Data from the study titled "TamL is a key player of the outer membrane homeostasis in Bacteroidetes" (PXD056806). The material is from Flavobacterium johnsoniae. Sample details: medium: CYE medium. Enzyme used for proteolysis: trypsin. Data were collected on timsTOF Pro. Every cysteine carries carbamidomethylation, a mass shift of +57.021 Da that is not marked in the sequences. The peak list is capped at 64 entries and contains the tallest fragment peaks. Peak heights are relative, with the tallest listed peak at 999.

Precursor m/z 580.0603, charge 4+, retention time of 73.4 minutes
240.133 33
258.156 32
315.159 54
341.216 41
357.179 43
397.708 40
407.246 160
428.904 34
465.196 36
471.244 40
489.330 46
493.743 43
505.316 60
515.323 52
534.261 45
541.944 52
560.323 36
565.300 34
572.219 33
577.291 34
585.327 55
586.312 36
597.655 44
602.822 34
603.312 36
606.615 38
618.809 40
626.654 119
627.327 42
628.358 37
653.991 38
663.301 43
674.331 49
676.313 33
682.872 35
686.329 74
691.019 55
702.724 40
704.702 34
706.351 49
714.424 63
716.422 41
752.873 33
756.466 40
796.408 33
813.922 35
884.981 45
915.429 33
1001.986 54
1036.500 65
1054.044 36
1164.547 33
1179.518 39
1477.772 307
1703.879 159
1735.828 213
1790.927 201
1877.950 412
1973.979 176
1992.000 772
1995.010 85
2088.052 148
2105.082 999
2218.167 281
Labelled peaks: 341.216 -> internal-LLN, 407.246 -> y6^2, 586.312 -> y4, 597.655 -> y14^3, 602.822 -> y9^2, 626.654 -> y15^3, 714.424 -> y5, 752.873 -> b13^2, 1703.879 -> y13, 1790.927 -> y14, 1877.950 -> y15, 1973.979 -> y16-18, 1992.000 -> y16, 2088.052 -> y17-17, 2105.082 -> y17, 2218.167 -> y18
Sequence: VLLNSSIEKEFEDVKYIYK (prob. 0.95)
Molecular formula: C108H169N23O33
Matched intensity: 59%
Bonds covered: 10 of 18
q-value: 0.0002
Protein match: UspA domain protein (Fjoh_3232, A5FEX1)
Residues whose order the peaks leave open: I7-E10, F11-D13, Y16-K19